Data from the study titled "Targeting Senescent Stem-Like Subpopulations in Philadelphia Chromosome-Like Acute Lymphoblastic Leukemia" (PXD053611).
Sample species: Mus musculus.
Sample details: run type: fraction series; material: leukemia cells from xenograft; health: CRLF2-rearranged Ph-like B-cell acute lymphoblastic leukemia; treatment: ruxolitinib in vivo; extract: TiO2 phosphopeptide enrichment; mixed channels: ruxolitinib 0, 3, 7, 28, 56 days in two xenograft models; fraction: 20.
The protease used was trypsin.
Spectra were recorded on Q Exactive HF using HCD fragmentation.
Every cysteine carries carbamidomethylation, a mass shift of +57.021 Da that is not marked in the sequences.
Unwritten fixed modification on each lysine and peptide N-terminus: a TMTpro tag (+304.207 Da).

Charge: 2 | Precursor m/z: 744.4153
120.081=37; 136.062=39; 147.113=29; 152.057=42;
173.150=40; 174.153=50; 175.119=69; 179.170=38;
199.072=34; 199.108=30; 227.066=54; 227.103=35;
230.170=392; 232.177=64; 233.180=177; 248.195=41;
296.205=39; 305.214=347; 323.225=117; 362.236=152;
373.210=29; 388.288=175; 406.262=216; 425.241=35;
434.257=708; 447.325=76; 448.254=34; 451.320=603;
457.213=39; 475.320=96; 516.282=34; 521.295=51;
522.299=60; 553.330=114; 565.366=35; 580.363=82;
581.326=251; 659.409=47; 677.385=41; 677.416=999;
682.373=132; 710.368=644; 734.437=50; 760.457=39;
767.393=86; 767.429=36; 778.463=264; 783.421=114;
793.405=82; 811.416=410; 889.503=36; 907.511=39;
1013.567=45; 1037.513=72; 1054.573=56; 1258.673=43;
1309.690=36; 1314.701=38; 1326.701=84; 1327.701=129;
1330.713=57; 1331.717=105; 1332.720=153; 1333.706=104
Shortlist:
1. EFETPEK, probability 99%
Modified residues: only the fixed ones
Molecular formula: C55[13C]14H108N10[15N]4O21
Error: -0.3 ppm
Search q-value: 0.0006
Source protein: Nucleolar protein 58 (Nop58, Q6DFW4)
Organism: Mus musculus
Neutral mass: 1486.816 Da
Peak annotations: 677.42 [y3] | 434.26 [b1] | 710.37 [b3] | 451.32 [y1] | 811.42 [b4] | 305.21 [intact tag] | 778.46 [y4] | 581.33 [b2] | 406.26 [a1] | 682.37 [a3] | 783.42 [a4] | 553.33 [a2] | 580.36 [y2] | 793.41 [b4-H2O] | 1037.51 [b6] | 1054.57 [y6] | 659.41 [y3-H2O] | 907.51 [y5] | 760.46 [y4-H2O] | 120.08 [Imm-F] | 889.50 [y5-H2O] | 227.10 [PE internal] | 199.11 [TP internal]